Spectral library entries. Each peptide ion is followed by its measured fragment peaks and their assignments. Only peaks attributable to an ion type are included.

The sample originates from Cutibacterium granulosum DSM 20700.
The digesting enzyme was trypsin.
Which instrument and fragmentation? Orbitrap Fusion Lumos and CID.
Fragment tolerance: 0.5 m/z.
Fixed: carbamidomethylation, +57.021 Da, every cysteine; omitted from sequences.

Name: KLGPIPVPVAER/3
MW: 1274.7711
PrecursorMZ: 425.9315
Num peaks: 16
175.1 4 y(1)
286.3 58 y(5)++
303.8 23 b(6)++
353.4 33 b(7)++
375.2 7 y(3)
384.2 4 y(7)++
401.8 3 b(8)++
451.4 3 b(9)++
474.3 7 y(4)
509.3 18 b(5)
510.3 3 b(5) iso1
571.4 100 y(5)
572.3 22 y(5) iso1
705.5 52 b(7)
706.5 17 b(7) iso1
767.5 2 y(7)
Estimated confidence: 99%

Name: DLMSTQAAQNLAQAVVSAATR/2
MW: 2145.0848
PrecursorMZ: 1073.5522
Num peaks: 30
347.4 22 y(3)
418.4 24 y(4)
487.4 16 y(5)-H2O or y(10)++
505.3 100 y(5)
506.3 34 y(5) iso1
604.4 64 y(6)
605.4 26 y(6) iso1
658.4 18 b(6)-H2O
703.5 37 y(7)
704.5 19 y(7) iso1
774.5 49 y(8)
818.3 19 b(8)
902.6 41 y(9)
903.6 18 y(9) iso1
946.6 23 b(9)
973.6 35 y(10)
974.7 23 y(10) iso1
1060.5 16 b(10)
1086.7 33 y(11)
1173.7 25 b(11)
1200.7 39 y(12)
1328.8 27 y(13)
1372.8 22 b(13)
1399.9 27 y(14)
1470.8 16 y(15)
1542.8 18 b(15)
1641.8 36 b(16)
1643.0 44 b(16) iso1
1800.0 26 b(18)
1801.0 22 b(18) iso1
Estimated confidence: 99%

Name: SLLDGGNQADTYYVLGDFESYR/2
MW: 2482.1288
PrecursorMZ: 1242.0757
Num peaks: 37
425.2 7 y(3)
554.3 11 y(4)
701.4 37 y(5)
702.4 9 y(5) iso1
768.4 8 b(8)-NH3
816.5 19 y(6)
839.5 11 b(9)-NH3
856.4 9 y(7)-NH3 or b(9)
873.5 100 y(7)
874.5 44 y(7) iso1
971.6 11 b(10)
986.5 88 y(8)
987.4 71 y(8) iso1
1072.6 12 b(11)
1085.6 53 y(9)
1086.7 35 y(9) iso1
1142.4 10 y(20)++
1218.6 10 b(12)-NH3
1248.7 39 y(10)
1249.8 31 y(10) iso1
1411.7 17 y(11)
1412.7 18 y(11) iso1
1479.8 15 b(14)-H2O
1480.8 16 b(14)-NH3
1481.9 8 b(14)-NH3 iso1
1497.8 19 b(14)
1498.7 20 b(14) iso1
1512.8 26 y(12)
1513.8 19 y(12) iso1
1592.8 6 b(15)-H2O
1593.9 10 b(15)-NH3
1594.9 10 b(15)-NH3 iso1
1610.9 24 b(15)
1611.9 12 b(15) iso1
1627.8 16 y(13)
1698.9 14 y(14)
1699.8 14 y(14) iso1
Estimated confidence: 99%

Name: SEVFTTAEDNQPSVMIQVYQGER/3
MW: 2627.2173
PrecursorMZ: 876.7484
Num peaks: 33
361.2 34 y(3)
463.2 9 b(4)
471.3 11 y(4)-H2O
489.3 29 y(4)
647.4 12 b(6)-H2O
652.3 100 y(5)
653.4 25 y(5) iso1
665.2 8 b(6)
704.1 30 y(12)++ or b(13)++
718.4 12 b(7)-H2O
744.5 11 b(14)-H2O++
751.4 41 y(6)
752.4 8 y(6) iso1
819.0 11 b(15)++
847.4 12 b(8)-H2O
865.4 14 b(8)
879.5 19 y(7)
947.3 13 y(16)++
989.3 43 b(18)++
992.5 20 y(8)
993.7 12 y(8) iso1
1083.6 11 y(19)++
1094.5 8 b(10)
1123.6 15 y(9)
1124.6 10 y(9) iso1
1157.4 8 y(20)++
1163.3 10 b(21)++
1205.6 9 y(10)-NH3
1222.6 45 b(11) or y(10)
1406.8 8 y(12)
1505.7 11 b(14)
1506.8 9 b(14) iso1
1636.8 8 b(15)
Estimated confidence: 99%